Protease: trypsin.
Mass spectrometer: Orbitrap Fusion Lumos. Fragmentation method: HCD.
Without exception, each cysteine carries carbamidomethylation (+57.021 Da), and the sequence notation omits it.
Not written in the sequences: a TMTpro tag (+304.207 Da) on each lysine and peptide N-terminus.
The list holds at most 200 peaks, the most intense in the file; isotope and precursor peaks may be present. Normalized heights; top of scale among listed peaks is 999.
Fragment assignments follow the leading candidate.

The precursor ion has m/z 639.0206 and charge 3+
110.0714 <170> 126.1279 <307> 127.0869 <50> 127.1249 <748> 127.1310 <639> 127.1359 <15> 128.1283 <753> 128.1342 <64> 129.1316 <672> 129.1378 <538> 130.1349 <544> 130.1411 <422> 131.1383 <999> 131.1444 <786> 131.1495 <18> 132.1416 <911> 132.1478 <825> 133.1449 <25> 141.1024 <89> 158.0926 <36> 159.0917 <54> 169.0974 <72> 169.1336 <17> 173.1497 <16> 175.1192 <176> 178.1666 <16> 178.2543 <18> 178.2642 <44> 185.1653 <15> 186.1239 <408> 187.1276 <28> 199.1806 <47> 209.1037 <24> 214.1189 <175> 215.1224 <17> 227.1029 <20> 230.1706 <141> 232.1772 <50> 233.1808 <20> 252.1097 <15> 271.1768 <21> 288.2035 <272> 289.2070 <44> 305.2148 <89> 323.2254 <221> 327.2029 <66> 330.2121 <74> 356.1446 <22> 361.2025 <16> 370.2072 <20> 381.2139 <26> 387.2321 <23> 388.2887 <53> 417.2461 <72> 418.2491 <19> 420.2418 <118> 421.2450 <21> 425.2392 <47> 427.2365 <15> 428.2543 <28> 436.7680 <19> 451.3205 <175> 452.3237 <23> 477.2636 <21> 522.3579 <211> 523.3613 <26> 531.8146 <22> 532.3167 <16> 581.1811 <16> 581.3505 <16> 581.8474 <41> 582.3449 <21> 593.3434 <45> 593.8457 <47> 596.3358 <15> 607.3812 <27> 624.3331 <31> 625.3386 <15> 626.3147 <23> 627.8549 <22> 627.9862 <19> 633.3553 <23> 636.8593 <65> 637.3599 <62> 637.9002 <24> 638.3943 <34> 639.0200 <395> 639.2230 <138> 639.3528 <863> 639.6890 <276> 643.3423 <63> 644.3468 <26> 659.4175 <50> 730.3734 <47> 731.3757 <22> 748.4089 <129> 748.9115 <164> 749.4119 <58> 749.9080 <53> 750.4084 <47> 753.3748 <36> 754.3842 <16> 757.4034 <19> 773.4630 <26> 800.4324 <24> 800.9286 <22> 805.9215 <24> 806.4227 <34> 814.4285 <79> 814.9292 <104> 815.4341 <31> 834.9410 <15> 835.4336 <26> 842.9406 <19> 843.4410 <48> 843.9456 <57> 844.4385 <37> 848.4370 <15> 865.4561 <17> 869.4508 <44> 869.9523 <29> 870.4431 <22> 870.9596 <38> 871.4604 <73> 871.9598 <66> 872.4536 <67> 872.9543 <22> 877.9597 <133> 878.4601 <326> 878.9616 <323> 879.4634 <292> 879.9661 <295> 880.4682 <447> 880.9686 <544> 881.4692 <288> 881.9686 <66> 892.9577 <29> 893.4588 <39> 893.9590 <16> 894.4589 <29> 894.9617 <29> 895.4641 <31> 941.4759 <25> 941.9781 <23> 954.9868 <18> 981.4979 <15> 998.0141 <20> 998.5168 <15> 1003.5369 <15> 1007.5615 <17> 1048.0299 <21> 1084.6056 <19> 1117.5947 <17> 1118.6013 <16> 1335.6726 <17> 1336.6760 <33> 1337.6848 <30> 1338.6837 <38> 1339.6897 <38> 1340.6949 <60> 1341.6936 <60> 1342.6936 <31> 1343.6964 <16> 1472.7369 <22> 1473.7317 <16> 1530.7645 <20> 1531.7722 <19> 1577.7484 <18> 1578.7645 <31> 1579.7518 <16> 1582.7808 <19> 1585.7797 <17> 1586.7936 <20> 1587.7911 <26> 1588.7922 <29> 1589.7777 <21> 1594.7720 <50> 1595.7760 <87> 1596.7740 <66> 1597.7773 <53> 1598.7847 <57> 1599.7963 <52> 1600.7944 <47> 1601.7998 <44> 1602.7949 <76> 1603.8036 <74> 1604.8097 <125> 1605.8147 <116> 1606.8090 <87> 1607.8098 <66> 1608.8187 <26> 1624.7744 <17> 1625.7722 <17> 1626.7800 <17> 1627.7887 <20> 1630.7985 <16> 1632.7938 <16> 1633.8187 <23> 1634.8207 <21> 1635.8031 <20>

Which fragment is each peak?
175.1192 [y1], 288.2035 [y2], 417.2461 [y3], 643.3423 [y5], 730.3734 [y6], 581.8474 [y7++], 748.4089 [y10++], 420.2418 [b1], 477.2636 [b2], 624.3331 [b3], 753.3748 [b4], 593.3434 [b5++], 636.8593 [b6++], 814.4285 [b9++], 158.0926 [y1-NH3], 271.1768 [y2-NH3], 626.3147 [y5-NH3], 627.8549 [b6-H2O++], 805.9215 [b9-NH3++], 596.3358 [a3], 639.0200 [precursor+++], 305.2148 [whole tag], 126.1279 [reporter], 127.1249 [reporter], 127.1310 [reporter], 127.1359 [reporter], 128.1283 [reporter], 128.1342 [reporter], 129.1316 [reporter], 129.1378 [reporter], 130.1349 [reporter], 130.1411 [reporter], 131.1383 [reporter], 131.1444 [reporter], 131.1495 [reporter], 132.1416 [reporter], 132.1478 [reporter], 133.1449 [reporter], 289.2070 [y2 13C], 418.2491 [y3 13C], 421.2450 [b1 13C], 582.3449 [y7++ 13C], 593.8457 [b5++ 13C], 625.3386 [b3 13C], 637.3599 [b6++ 13C], 639.3528 [precursor+++ 13C], 639.6890 [precursor+++ 13C2], 644.3468 [y5 13C], 731.3757 [y6 13C], 748.9115 [y10++ 13C], 749.4119 [y10++ 13C2], 749.9080 [y10++ 13C3], 754.3842 [b4 13C], 806.4227 [b9-NH3++ 13C], 814.9292 [b9++ 13C], 815.4341 [b9++ 13C2]

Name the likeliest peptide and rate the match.
DGFEKSPEELR
Probability correct: 99%
Not ruled out: none found

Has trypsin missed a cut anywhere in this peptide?
Number missed: 1, directly after K5.

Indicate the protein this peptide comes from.
Thiosulfate sulfurtransferase (Tst, P52196), residues 220 to 230.

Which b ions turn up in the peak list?
b1, b2, b3, b4, b5, b6 and b9.

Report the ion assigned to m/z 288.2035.
Ion: y2. m/z: 288.2035. Corresponds to the last 2 residues (LR), charge 1+.